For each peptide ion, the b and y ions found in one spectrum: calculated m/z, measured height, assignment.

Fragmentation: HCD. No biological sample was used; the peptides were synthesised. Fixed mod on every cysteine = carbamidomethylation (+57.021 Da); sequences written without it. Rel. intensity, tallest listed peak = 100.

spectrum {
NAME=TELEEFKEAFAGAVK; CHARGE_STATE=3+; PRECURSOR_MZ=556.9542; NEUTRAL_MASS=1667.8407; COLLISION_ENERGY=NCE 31
147.1128  29 (y1)
231.0975  60 (b2)
246.1812  7 (y2)
317.2183  16 (y3)
344.1816  4 (b3)
374.2398  7 (y4)
445.2769  10 (y5)
460.7636  6 (y9²⁺)
534.2979  11 (y10²⁺)
592.3453  12 (y6)
598.8192  11 (y11²⁺)
663.3405  33 (y12²⁺)
719.8824  100 (y13²⁺)
784.4037  19 (y14²⁺)
792.4250  19 (y8)
920.5200  8 (y9)
1067.5884  6 (y10)
1196.6310  4 (y11)
}

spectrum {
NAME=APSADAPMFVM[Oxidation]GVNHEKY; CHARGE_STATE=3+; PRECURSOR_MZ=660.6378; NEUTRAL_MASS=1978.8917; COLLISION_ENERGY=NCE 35
169.0972  96 (b2)
182.0812  36 (y1)
220.1130  4 (y3²⁺)
256.1292  61 (b3)
288.6425  3 (y4²⁺)
310.1761  60 (y2)
327.1663  14 (b4)
345.6639  4 (y5²⁺)
395.1981  22 (y6²⁺)
423.7089  9 (y7²⁺)
439.2187  23 (y3)
442.1932  100 (b5)
497.2266  20 (y8²⁺)
513.2303  68 (b6)
546.7607  14 (y9²⁺)
576.2776  48 (y4)
610.2831  19 (b7)
620.2950  35 (y10²⁺)
685.8152  4 (y11²⁺)
690.3206  45 (y5)
734.3416  65 (y12²⁺)
741.3236  58 (b8)
769.8602  13 (y13²⁺)
771.3474  5 (b15²⁺)
789.3890  17 (y6)
827.3736  5 (y14²⁺)
846.4105  81 (y7)
888.3920  32 (b9)
906.4082  9 (y16²⁺)
987.4604  8 (b10)
993.4459  68 (y8)
1092.5143  33 (y9)
1239.5826  25 (y10)
1370.6232  11 (y11)
1467.6759  20 (y12)
}

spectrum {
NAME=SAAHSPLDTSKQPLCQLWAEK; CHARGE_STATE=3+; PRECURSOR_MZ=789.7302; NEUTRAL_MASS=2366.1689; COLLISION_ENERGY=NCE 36
147.1128  63 (y1)
159.0764  31 (b2)
230.1135  11 (b3)
276.1554  29 (y2)
347.1925  29 (y3)
367.1725  55 (b4)
454.2045  100 (b5)
533.2719  54 (y4)
551.2573  8 (b6)
612.3044  48 (b12²⁺)
646.3559  35 (y5)
664.3413  9 (b7)
779.3682  29 (b8)
880.4159  17 (b9)
934.4451  35 (y7)
1047.5292  22 (y8)
1144.5819  79 (y9)
1272.6405  11 (y10)
}

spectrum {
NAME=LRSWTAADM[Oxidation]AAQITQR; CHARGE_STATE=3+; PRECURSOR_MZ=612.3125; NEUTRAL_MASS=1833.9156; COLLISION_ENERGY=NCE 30
175.1190  14 (y1)
202.6162  1 (y3²⁺)
270.1924  4 (b2)
303.1775  10 (y2)
323.1876  3 (y5²⁺)
357.2245  2 (b3)
358.1979  2 (b6²⁺)
358.7061  3 (y6²⁺)
393.7165  5 (b7²⁺)
394.2247  1 (y7²⁺)
404.2252  53 (y3)
451.2299  23 (b8²⁺)
467.7424  4 (y8²⁺)
517.3093  57 (y4)
524.7477  38 (b9²⁺)
525.2559  16 (y9²⁺)
543.3038  9 (b4)
560.2662  14 (b10²⁺)
560.7744  6 (y10²⁺)
595.7848  4 (b11²⁺)
596.2930  2 (y11²⁺)
644.3515  15 (b5)
645.3679  100 (y5)
659.8141  3 (b12²⁺)
715.3886  35 (b6)
716.4050  80 (y6)
786.4257  28 (b7)
787.4421  54 (y7)
901.4526  53 (b8)
934.4775  5 (y8)
1048.4880  11 (b9)
1049.5044  9 (y9)
1119.5251  7 (b10)
1120.5415  5 (y10)
1190.5623  8 (b11)
1191.5786  4 (y11)
1318.6208  3 (b12)
}

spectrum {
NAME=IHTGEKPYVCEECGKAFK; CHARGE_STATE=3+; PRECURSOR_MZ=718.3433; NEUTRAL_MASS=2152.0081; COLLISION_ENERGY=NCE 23
147.1128  11 (y1)
251.1503  46 (b2)
365.2183  8 (y3)
839.4080  10 (y7)
901.4160  13 (y15²⁺)
951.9399  100 (y16²⁺)
968.4506  11 (y8)
1003.9586  12 (b17²⁺)
}

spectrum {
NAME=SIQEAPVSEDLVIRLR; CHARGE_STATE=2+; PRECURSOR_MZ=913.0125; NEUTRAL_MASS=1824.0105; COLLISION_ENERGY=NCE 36
175.1190  63 (y1)
201.1234  30 (b2)
329.1819  78 (b3)
458.2245  26 (b4)
648.8853  84 (y11²⁺)
684.4039  100 (y12²⁺)
769.5406  83 (y6)
884.5676  19 (y7)
1296.7634  36 (y11)
}

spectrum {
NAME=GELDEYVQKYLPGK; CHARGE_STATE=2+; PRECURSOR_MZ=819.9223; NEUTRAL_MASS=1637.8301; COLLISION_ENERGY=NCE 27
147.1128  4 (y1)
187.0713  9 (b2)
204.1343  6 (y2)
300.1554  4 (b3)
301.1870  100 (y3)
414.2711  12 (y4)
415.1823  4 (b4)
531.7587  1 (b9²⁺)
544.2249  5 (b5)
548.3135  2 (y9²⁺)
577.3344  6 (y5)
612.8348  9 (y10²⁺)
670.3483  8 (y11²⁺)
705.4294  8 (y6)
707.2883  6 (b6)
718.3588  1 (b12²⁺)
726.8903  17 (y12²⁺)
791.4116  1 (y13²⁺)
806.3567  8 (b7)
833.4880  16 (y7)
932.5564  16 (y8)
934.4153  5 (b8)
1062.5103  4 (b9)
1095.6198  12 (y9)
1224.6624  5 (y10)
1225.5735  14 (b10)
1338.6576  41 (b11)
1339.6892  27 (y11)
1452.7733  1 (y12)
1492.7318  1 (b13)
}

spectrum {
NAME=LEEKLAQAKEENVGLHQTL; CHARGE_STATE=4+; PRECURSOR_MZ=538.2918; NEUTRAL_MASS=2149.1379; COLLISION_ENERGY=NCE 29
132.1019  29 (y1)
233.1496  14 (y2)
243.1339  39 (b2)
334.6899  4 (y6²⁺)
361.2082  7 (y3)
372.1765  7 (b3)
384.2242  7 (y7²⁺)
446.9052  2 (y12³⁺)
461.9087  11 (b12³⁺)
498.2671  20 (y4)
500.2715  11 (b4)
505.7669  6 (y9²⁺)
506.2953  3 (b9²⁺)
570.8166  5 (b10²⁺)
593.6635  6 (y16³⁺)
597.3196  23 (b16³⁺)
611.3511  12 (y5)
613.3555  9 (b5)
634.3357  6 (y11²⁺)
635.3379  26 (b11²⁺)
636.6777  19 (y17³⁺)
640.0058  38 (b17³⁺)
668.3726  100 (y6)
669.8542  11 (y12²⁺)
673.6884  64 (b18³⁺)
679.6919  21 (y18³⁺)
692.3594  86 (b12²⁺)
733.8835  7 (y13²⁺)
741.8936  6 (b13²⁺)
767.4410  8 (y7)
769.4021  9 (y14²⁺)
770.4043  11 (b14²⁺)
812.4512  6 (b7)
825.9441  8 (y15²⁺)
826.9464  7 (b15²⁺)
881.4839  7 (y8)
883.4883  11 (b8)
895.4758  9 (b16²⁺)
1011.5833  3 (b9)
}

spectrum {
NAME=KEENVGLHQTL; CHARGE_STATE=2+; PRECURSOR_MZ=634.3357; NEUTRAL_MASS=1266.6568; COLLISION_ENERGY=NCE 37
132.1019  48 (y1)
233.1496  23 (y2)
258.1448  28 (b2)
454.2352  73 (b8²⁺)
498.2671  37 (y4)
518.2645  41 (b9²⁺)
668.3726  31 (y6)
770.4043  100 (b7)
907.4632  98 (b8)
}

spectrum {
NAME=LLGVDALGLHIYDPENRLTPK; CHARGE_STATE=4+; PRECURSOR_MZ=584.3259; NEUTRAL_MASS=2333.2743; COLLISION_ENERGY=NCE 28
147.1128  2 (y1)
227.1754  30 (b2)
244.1656  7 (y2)
284.1969  8 (b3)
364.7243  3 (y6²⁺)
477.7720  59 (y8²⁺)
589.3247  5 (y15³⁺)
613.0037  5 (y16³⁺)
651.3461  26 (y17³⁺)
673.3591  4 (y11²⁺)
684.3688  9 (y18³⁺)
697.7126  7 (b19³⁺)
703.3760  100 (y19³⁺)
741.0707  17 (y20³⁺)
741.8886  7 (y12²⁺)
798.4307  6 (y13²⁺)
826.9414  24 (y14²⁺)
883.4834  8 (y15²⁺)
919.0020  4 (y16²⁺)
954.5367  4 (y8)
976.5154  10 (y17²⁺)
}